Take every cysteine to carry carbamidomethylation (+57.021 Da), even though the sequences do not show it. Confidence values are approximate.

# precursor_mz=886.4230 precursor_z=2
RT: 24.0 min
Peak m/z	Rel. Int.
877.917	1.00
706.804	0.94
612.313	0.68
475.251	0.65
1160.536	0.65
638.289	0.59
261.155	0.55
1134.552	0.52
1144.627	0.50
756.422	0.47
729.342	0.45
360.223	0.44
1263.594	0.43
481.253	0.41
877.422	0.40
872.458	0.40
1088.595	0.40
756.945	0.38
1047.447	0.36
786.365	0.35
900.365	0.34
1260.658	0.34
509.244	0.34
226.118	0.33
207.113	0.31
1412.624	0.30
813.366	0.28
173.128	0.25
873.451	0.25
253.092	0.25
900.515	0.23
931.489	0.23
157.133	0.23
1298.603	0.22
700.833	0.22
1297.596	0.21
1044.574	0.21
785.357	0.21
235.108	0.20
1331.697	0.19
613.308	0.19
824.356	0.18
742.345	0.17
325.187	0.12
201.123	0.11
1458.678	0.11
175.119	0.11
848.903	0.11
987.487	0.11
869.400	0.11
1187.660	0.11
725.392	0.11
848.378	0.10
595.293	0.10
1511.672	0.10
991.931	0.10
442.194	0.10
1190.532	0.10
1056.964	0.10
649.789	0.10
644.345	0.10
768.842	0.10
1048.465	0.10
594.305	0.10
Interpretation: SLNGHEFDFIHDVNK (confident)
Molecular formula: C79H114N22O25; Precursor error: -0.6 ppm; Bonds covered: 13 of 14; Source protein: Lactadherin (MFGE8, Q08431); Organism: Homo sapiens; Measured neutral mass: 1770.831 Da
What each peak is: {"precursor-NH3^2": 877.917, "b12^2": 706.804, "y5": 612.313, "y4": 475.251, "b10": 1160.536, "b6": 638.289, "y2": 261.155, "y9": 1134.552, "y12^2": 729.342, "y3": 360.223, "y10": 1263.594, "a5": 481.253, "precursor-H2O^2": 877.422, "y7": 872.458, "b9": 1047.447, "y13^2": 786.365, "b5": 509.244, "b12": 1412.624, "b14^2": 813.366, "a2": 173.128, "HD internal": 253.092, "b11 13C": 1298.603, "y11^2": 700.833, "b11": 1297.596, "b7": 785.357, "b2": 201.123, "y8": 987.487, "y6": 725.392, "b13": 1511.672, "y5-H2O": 594.305}

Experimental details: Origin (species): Homo sapiens. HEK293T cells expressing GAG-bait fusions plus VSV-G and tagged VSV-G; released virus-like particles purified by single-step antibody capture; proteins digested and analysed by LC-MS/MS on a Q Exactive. The sample: strain: HEK293T; material: virus-like particles; genotype: GAG-eDHFR bait; treatment: methotrexate-linked reversine. Fragmentation = HCD.